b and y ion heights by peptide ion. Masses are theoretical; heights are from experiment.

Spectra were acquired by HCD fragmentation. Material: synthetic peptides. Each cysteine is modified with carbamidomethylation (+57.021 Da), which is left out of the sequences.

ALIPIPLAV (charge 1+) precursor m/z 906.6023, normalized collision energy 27
1) [399.260:100] "y4"
2) [609.397:40] "y6"
3) [395.265:23] "b4"
4) [298.213:9] "b3"
5) [508.349:7] "b5"
6) [185.128:7] "b2"
7) [605.402:4] "b6"
8) [722.481:3] "y7"
9) [718.486:2] "b7"
10) [512.344:2] "y5"
11) [189.123:2] "y2"
12) [302.207:1] "y3"

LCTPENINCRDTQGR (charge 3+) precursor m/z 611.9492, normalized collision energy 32
1) [730.339:100] "y12^2"
2) [780.863:66] "y13^2"
3) [860.878:20] "y14^2"
4) [617.291:16] "y10^2"
5) [274.122:14] "b2"
6) [681.813:11] "y11^2"
7) [461.247:7] "y4"
8) [175.119:4] "y1"
9) [560.270:3] "y9^2"
10) [375.170:2] "b3"
11) [503.728:2] "y8^2"
12) [687.300:2] "b11^2"
13) [576.274:1] "y5"
14) [360.199:1] "y3"

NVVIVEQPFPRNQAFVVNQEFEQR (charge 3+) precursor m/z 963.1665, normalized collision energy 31
1) [1053.529:100] "y17^2"
2) [313.187:98] "b3"
3) [214.119:86] "b2"
4) [1231.614:69] "y20^2"
5) [1288.156:63] "y21^2"
6) [1182.080:55] "y19^2"
7) [1337.690:42] "y22^2"
8) [426.271:33] "b4"
9) [1117.559:29] "y18^2"
10) [931.469:20] "y15^2"
11) [303.178:20] "y2"
12) [1049.501:18] "y8"
13) [950.433:13] "y7"
14) [579.289:13] "y4"
15) [175.119:11] "y1"
16) [1148.569:9] "y9"
17) [525.340:8] "b5"
18) [1295.638:7] "y10"
19) [708.331:6] "y5"
20) [836.390:6] "y6"
21) [432.220:5] "y3"
22) [1005.003:4] "y16^2"
23) [1366.675:4] "y11"
24) [654.382:3] "b6"
25) [1608.776:3] "y13"
26) [882.942:2] "y14^2"

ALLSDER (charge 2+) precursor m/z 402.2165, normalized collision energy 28
1) [619.305:100] "y5"
2) [506.221:48] "y4"
3) [304.162:40] "y2"
4) [185.128:31] "b2"
5) [419.188:8] "y3"
6) [310.156:6] "y5^2"
7) [175.119:4] "y1"
8) [732.389:3] "y6"
9) [298.213:2] "b3"
10) [366.698:1] "y6^2"

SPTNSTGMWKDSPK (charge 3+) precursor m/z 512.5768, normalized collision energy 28
1) [676.319:100] "y12^2"
2) [625.795:52] "y11^2"
3) [568.774:31] "y10^2"
4) [185.092:30] "b2"
5) [574.320:17] "y5"
6) [724.846:15] "y13^2"
7) [331.198:15] "y3"
8) [147.113:13] "y1"
9) [760.399:12] "y6"
10) [446.223:11] "y7^2"
11) [446.225:11] "y4"
12) [525.258:10] "y9^2"
13) [474.734:10] "y8^2"
14) [244.166:9] "y2"
15) [380.703:7] "y6^2"
16) [603.266:7] "b11^2"
17) [1136.541:6] "y10"
18) [948.461:6] "y8"
19) [1049.508:4] "y9"
20) [286.140:4] "b3"
21) [400.183:3] "b4"
22) [645.284:3] "b7"

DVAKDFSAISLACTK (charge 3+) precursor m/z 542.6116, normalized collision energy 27
1) [679.344:100] "y6"
2) [834.399:54] "b8"
3) [479.228:52] "y4"
4) [592.312:29] "y5"
5) [147.113:26] "y1"
6) [706.366:17] "y13^2"
7) [792.428:15] "y7"
8) [763.362:10] "b7"
9) [408.191:10] "y3"
10) [517.761:9] "b10^2"
11) [529.262:9] "b5"
12) [340.176:9] "y6^2"
13) [215.103:7] "b2"
14) [396.718:7] "y7^2"
15) [248.160:6] "y2"
16) [947.483:6] "b9"
17) [474.245:5] "b9^2"

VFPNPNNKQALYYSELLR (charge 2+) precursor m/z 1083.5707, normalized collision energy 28
1) [960.502:100] "y16^2"
2) [854.954:28] "y14^2"
3) [1034.036:11] "y17^2"
4) [943.488:7] "y7"
5) [1255.668:5] "y10"
6) [1127.609:5] "y9"
7) [1056.572:3] "y8"
8) [780.425:3] "y6"
9) [1708.902:3] "y14"
10) [911.976:2] "y15^2"
11) [175.119:2] "y1"
12) [617.362:2] "y5"
13) [247.144:2] "b2"
14) [1383.763:2] "y11"
15) [401.287:2] "y3"
16) [1039.532:2] "b9"
17) [1110.569:1] "b10"
18) [1223.653:1] "b11"
19) [1611.849:1] "y13"
20) [1497.806:1] "y12"
21) [911.473:1] "b8"
22) [775.394:1] "b13^2"
23) [458.240:1] "b4"
24) [530.330:1] "y4"
25) [783.378:1] "b7"